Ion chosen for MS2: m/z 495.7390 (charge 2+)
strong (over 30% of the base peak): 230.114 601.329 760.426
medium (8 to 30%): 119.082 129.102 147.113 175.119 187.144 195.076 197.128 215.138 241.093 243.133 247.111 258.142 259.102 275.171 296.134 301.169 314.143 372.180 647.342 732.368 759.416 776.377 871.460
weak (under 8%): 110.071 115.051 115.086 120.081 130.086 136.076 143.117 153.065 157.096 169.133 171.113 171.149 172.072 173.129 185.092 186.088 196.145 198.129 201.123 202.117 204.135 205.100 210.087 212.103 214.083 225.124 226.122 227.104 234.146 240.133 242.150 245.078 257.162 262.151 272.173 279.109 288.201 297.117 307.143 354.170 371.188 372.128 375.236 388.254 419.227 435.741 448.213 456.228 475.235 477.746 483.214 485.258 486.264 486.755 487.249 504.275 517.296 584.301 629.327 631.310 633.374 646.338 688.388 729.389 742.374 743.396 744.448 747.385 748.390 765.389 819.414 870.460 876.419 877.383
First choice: GGGSMPESLR
Conf.: 99%
Calculated monoisotopic mass: 989.4600 Da | Precursor mass error: +3.4 ppm | Intensity explained: 28% | Bond coverage: 8 of 9 | From protein: UDP-glucose 4-epimerase (GALE, Q3T105) | Location: 41-50 | Organism: Bos taurus | Observed mass: 989.463 Da
Annotation:
mz,ion
115.05,b2
172.07,b3
175.12,y1
241.09,b4-H2O
259.10,b4
288.20,y2
301.17,y5 2+
372.13,b5-H2O
375.24,y3
486.26,y4-H2O
487.25,y4-NH3
504.28,y4
584.30,y5-NH3
601.33,y5
732.37,y6
819.41,y7
876.42,y8

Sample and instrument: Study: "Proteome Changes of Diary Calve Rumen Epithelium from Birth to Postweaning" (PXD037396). Organism: Bos taurus. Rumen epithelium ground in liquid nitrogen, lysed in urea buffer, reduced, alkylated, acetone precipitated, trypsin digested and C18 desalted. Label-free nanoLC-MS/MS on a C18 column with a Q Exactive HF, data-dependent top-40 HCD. Experimental condition: strain: Holstein; material: rumen epithelium. Proteolysis was carried out with trypsin. Instrument: Q Exactive HF (fragmentation by HCD).